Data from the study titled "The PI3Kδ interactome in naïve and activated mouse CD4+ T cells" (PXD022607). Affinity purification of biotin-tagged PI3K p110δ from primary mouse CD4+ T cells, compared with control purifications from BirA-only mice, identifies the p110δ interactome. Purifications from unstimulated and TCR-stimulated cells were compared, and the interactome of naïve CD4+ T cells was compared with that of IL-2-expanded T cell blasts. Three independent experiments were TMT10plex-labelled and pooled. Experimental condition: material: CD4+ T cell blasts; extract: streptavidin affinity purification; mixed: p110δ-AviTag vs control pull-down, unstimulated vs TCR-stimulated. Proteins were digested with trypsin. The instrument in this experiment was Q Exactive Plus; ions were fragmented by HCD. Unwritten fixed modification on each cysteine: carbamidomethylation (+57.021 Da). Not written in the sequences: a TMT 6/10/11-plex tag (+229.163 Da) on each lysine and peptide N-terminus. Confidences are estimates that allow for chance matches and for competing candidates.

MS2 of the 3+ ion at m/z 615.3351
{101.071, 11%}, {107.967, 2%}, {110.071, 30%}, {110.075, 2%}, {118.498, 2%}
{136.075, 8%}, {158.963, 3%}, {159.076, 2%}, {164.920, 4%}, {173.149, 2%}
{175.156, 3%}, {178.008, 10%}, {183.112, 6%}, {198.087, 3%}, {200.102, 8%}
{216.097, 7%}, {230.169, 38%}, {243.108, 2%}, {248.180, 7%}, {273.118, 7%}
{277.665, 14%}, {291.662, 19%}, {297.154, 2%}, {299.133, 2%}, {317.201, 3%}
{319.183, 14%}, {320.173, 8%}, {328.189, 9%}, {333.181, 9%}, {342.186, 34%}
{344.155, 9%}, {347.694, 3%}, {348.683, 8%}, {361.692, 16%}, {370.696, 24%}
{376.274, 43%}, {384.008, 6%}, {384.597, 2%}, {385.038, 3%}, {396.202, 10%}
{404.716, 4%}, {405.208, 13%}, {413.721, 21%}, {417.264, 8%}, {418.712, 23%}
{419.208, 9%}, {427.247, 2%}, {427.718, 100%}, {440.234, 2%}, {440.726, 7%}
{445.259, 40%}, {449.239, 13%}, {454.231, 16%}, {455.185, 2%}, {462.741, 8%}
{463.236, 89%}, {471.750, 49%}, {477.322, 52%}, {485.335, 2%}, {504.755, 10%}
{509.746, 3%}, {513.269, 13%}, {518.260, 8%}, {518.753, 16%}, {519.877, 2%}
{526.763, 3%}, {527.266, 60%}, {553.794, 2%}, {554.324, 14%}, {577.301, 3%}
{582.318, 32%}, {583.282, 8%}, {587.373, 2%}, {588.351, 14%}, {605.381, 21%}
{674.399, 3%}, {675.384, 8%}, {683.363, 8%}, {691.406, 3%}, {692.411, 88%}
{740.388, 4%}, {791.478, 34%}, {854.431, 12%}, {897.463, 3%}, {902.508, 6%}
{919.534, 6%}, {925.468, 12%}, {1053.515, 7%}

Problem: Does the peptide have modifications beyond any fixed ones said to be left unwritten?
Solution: No, nothing to report.

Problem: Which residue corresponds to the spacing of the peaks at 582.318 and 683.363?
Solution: A residue mass of 101.048, that of threonine (T), matches the observed gap of 101.045.

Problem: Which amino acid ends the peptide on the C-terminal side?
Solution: K, that is, lysine.

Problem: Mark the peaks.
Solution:
101.071	immonium Q
110.071	immonium H
159.076	internal-TG
198.087	internal-SQ-H2O
200.102	internal-AQ
216.097	internal-SQ
230.169	intact tag
243.108	internal-GNA
273.118	internal-TGN
291.662	b3^2
317.201	b1
333.181	b4-H2O^2
342.186	b4^2
344.155	internal-TGNA
361.692	b5-H2O^2
370.696	b5^2
376.274	y1
417.264	a2
418.712	b6-H2O^2
419.208	b6-NH3^2
427.247	b2-H2O
427.718	b6^2
445.259	b2
454.231	b7-H2O^2
463.236	b7^2
477.322	y2
518.260	b8-H2O^2
518.753	b8-NH3^2
527.266	b8^2
554.324	a3
582.318	b3
587.373	y3-H2O
588.351	y3-NH3
605.381	y3
674.399	y4-H2O
675.384	y4-NH3
683.363	b4
692.411	y4
740.388	b5
791.478	y5
854.431	b6
902.508	y6-NH3
919.534	y6
925.468	b7
1053.515	b8

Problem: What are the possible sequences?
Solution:
1) SQHTGNAQVSQTK	99%

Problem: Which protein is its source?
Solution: ATP-dependent RNA helicase DDX1 (Ddx1, Q91VR5), residues 269 to 281.

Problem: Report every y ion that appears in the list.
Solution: y1, y2, y3, y4, y5 and y6.